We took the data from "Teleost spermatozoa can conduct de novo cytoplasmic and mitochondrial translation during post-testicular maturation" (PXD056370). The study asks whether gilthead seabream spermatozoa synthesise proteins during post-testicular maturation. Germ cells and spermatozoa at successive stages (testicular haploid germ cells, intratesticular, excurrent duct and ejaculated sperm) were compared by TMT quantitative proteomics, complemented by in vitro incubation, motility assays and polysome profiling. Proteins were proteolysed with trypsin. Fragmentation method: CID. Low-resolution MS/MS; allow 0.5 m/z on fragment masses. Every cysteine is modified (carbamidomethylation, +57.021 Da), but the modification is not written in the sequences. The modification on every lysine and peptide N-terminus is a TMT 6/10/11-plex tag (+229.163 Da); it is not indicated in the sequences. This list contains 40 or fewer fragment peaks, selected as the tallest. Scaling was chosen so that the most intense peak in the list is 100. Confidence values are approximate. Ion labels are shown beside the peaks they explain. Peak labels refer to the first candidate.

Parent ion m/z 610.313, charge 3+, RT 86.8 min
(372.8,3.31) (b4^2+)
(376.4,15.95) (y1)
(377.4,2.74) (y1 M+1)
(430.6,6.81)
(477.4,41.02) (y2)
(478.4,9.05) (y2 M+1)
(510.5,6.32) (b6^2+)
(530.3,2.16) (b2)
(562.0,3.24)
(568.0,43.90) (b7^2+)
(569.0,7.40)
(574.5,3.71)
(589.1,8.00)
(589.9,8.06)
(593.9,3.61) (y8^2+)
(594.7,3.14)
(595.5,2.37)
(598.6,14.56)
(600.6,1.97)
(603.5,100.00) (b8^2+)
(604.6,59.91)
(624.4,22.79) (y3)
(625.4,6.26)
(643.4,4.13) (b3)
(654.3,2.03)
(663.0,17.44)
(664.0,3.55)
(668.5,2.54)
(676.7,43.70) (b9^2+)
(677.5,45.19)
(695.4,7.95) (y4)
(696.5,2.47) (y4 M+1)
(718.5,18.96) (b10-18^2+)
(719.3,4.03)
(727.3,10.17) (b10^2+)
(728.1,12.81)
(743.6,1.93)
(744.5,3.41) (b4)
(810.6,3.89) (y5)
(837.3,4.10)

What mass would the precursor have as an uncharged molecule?
1827.917 Da; that is (m/z − 1.00728) times 3.

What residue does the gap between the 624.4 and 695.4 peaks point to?
With a residue mass of 71.0, alanine (A) matches the gap of 71.0.

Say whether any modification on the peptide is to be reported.
No modifications to list.

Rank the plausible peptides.
YHITDCDAFTK
P(correct): 99%

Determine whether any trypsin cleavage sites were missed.
No.

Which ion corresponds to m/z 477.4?
The ion y2 gives the peak at m/z 477.4; it corresponds to the last 2 residues (TK), charge 1+.

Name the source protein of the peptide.
EF-hand domain (C-terminal) containing 1 (EFHC1, A0A671WIB1), residues 182 to 192.

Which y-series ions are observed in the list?
y1, y2, y3, y4, y5 and y8.